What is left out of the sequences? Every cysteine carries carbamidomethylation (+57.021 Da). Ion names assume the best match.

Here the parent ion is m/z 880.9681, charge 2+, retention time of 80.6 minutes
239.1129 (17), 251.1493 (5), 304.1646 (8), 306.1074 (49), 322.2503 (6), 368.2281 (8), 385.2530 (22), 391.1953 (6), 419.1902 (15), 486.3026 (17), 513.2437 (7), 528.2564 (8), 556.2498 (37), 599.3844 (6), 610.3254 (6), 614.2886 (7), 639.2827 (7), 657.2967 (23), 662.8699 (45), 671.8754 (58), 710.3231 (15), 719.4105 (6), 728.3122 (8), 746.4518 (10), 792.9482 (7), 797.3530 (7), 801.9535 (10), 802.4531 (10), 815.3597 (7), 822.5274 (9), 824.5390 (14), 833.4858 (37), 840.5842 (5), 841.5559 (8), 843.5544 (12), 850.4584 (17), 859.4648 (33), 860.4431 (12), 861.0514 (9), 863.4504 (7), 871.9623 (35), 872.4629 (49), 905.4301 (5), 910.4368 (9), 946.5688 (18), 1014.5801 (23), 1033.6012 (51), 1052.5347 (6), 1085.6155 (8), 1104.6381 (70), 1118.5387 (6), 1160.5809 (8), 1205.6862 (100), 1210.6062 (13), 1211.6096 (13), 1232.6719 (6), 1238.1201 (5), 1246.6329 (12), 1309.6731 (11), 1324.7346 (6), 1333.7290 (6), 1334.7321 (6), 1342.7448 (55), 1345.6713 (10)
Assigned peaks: 385.25 = y3, 486.30 = y4, 599.38 = y5, 746.45 = y6, 833.49 = y7, 946.57 = y8, 1033.60 = y9, 1104.64 = y10, 1205.69 = y11, 1342.74 = y12, 671.88 = y12++, 801.95 = y14++, 306.11 = b2, 419.19 = b3, 556.25 = b4, 657.30 = b5, 815.36 = b7, 368.23 = y3-NH3, 1324.73 = y12-H2O, 662.87 = y12-H2O++, 719.41 = y13-H2O++, 792.95 = y14-H2O++, 639.28 = b5-H2O, 710.32 = b6-H2O, 797.35 = b7-H2O, 910.44 = b8-H2O, 391.20 = a3, 528.26 = a4, 871.96 = parent-H2O++, 239.11 = internal HT, 251.15 = internal IH, 802.45 = y14++ M+1, 872.46 = parent-H2O++ M+1
ID: (carb)-DFIHTASISFLTPLR 0.99
Mods: carbamylation on the N-terminus
Calculated mass: 1759.9257 Da
Precursor error: -2.3 ppm
Explained intensity: 73%
Protein match: Endophilin-B2 (SH3GLB2, Q9NR46)
Order not fixed by the main ion series: P13-R15

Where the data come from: The sample was sourced from Homo sapiens. BT-474 cell lysates digested; full proteome fractionated by hydrophilic strong anion exchange (24 fractions) and phosphopeptides enriched and fractionated (4 fractions); LC-MS/MS on a Q Exactive. Sample conditions: strain: BT-474; material: cultured breast cancer cells; extract: full proteome, hydrophilic strong anion exchange fractionation; fraction: 6. The enzyme used for digestion was trypsin. How were the ions fragmented? By HCD.